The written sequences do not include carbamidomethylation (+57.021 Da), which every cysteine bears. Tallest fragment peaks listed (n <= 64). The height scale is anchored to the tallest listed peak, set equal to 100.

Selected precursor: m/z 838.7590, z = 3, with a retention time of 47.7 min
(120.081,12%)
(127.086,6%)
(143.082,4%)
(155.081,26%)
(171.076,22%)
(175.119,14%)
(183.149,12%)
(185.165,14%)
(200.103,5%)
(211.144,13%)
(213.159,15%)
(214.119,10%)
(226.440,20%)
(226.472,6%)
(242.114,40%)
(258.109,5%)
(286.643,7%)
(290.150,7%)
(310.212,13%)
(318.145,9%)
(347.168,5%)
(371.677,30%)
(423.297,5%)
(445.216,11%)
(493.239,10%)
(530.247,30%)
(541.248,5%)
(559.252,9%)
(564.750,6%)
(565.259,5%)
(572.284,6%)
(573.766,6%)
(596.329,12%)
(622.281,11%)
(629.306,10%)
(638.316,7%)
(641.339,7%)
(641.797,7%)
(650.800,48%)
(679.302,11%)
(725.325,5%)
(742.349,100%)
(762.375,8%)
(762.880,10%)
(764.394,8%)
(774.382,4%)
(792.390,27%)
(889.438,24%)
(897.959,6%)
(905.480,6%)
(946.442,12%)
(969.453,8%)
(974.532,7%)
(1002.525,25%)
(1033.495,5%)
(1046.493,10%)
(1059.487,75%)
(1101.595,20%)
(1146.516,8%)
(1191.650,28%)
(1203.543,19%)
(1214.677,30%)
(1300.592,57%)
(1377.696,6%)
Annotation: [(175.119, "y1"), (290.150, "y2"), (347.168, "y3"), (572.284, "y5"), (286.643, "y5++"), (629.306, "y6"), (742.349, "y7"), (371.677, "y7++"), (445.216, "y8++"), (946.442, "y9"), (1059.487, "y10"), (530.247, "y10++"), (1146.516, "y11"), (573.766, "y11++"), (1203.543, "y12"), (1300.592, "y13"), (650.800, "y13++"), (969.453, "y20++"), (1046.493, "y22++"), (213.159, "b2"), (310.212, "b3"), (423.297, "b4"), (1101.595, "b12"), (1214.677, "b13"), (725.325, "y7-NH3"), (641.797, "y13-H2O++"), (185.165, "a2"), (127.086, "int PG-CO"), (143.082, "int P(ox)G-CO"), (155.081, "int PG"), (171.076, "int P(ox)G"), (183.149, "int PL-CO"), (211.144, "int PL"), (242.114, "int P(ox)GA"), (258.109, "int GAE"), (318.145, "int P(ox)GF"), (493.239, "int PGPP(ox)GA"), (559.252, "int PGSP(ox)GF"), (120.081, "imm. F")]
First choice: IVPLPGPP(ox)GAEGLPGSP(ox)GFP(ox)GPQGDR
Match confidence: tentative, 55%
Runners-up: IVPLP(ox)GPPGAEGLPGSP(ox)GFP(ox)GPQGDR (speculative, 10%)
The peaks do not settle the modification site.
Precursor neutral mass: 2513.255 Da

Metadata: Sample from Homo sapiens. Experimental condition: material: decellularized placental extracellular matrix. Digested with trypsin. Analysis was carried out on Orbitrap Exploris 480.